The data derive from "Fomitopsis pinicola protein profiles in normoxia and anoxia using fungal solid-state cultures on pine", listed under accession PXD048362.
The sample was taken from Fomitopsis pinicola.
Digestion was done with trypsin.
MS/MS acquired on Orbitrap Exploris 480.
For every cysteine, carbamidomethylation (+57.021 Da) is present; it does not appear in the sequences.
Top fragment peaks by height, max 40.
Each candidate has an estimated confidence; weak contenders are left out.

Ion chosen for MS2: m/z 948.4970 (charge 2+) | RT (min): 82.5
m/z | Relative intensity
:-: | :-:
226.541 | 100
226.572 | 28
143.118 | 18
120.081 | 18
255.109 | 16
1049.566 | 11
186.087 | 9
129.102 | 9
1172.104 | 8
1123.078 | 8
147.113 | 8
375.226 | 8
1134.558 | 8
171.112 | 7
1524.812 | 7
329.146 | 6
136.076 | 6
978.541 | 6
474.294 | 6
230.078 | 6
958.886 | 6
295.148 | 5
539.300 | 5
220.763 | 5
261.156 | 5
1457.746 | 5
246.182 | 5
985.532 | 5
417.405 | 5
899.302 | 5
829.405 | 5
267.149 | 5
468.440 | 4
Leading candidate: NASVFGTAVATTPFSLAGGK
How sure: good, 90%
Molecular formula: C85H134N22O27 | Calculated monoisotopic mass: 1894.9789 Da | Error: +0.3 ppm | Cleavages seen: 6 of 19 | Protein: VWFA domain-containing protein (FOMPIDRAFT_1021480, S8FVH9) | Residues: 393-412 | Neutral mass: 1894.979 Da | Order not fixed by the main ion series: N1-A2, S3-V4, F5-V9, T11-A17
Peak assignments:
120.081  imm. F
129.102  y1-H2O
147.113  y1
186.087  b2
255.109  b3-H2O
261.156  y3
978.541  y10
1049.566  y11
1524.812  y16